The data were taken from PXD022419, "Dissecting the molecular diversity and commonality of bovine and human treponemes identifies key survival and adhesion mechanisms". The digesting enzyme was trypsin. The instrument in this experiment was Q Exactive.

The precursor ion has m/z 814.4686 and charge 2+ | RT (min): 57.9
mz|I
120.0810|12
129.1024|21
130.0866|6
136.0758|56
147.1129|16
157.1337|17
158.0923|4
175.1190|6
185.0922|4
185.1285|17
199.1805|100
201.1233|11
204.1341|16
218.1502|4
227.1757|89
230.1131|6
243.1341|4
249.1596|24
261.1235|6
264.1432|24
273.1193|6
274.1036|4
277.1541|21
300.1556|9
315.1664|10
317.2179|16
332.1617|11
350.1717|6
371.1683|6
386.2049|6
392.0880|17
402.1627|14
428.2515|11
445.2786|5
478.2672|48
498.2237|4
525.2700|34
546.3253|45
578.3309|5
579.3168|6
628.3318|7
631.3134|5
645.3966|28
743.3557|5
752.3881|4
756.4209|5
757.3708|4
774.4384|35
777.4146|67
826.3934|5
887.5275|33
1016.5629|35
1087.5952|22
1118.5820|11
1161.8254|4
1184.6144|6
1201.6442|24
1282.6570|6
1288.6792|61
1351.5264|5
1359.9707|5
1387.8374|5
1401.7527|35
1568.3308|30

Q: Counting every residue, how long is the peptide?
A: Residue count: 15.

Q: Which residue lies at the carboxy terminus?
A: K (lysine).

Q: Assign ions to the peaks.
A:
147.1129	y(1)
204.1341	y(2)
317.2179	y(3)
445.2786	y(4)
546.3253	y(5)
645.3966	y(6)
774.4384	y(7)
887.5275	y(8)
1016.5629	y(9)
1087.5952	y(10)
1201.6442	y(11)
1288.6792	y(12)
1401.7527	y(13)
227.1757	b(2)
129.1024	y(1)-H2O
130.0866	y(1)-NH3
428.2515	y(4)-NH3
756.4209	y(7)-H2O
1184.6144	y(11)-NH3
199.1805	a(2)
201.1233	internal IS
230.1131	internal TQ
243.1341	internal EL
273.1193	internal SNA
315.1664	internal ISN
386.2049	internal ISNA
402.1627	internal SNAE

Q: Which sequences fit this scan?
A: IIISNAELEVTQIGK
Confidence: 99%

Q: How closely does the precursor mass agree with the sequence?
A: The calculated m/z is 814.4669, so the error is +2.1 ppm.

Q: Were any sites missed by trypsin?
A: It has none.

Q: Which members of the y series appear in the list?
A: y1, y2, y3, y4, y5, y6, y7, y8, y9, y10, y11, y12 and y13.

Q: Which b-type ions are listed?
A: b2.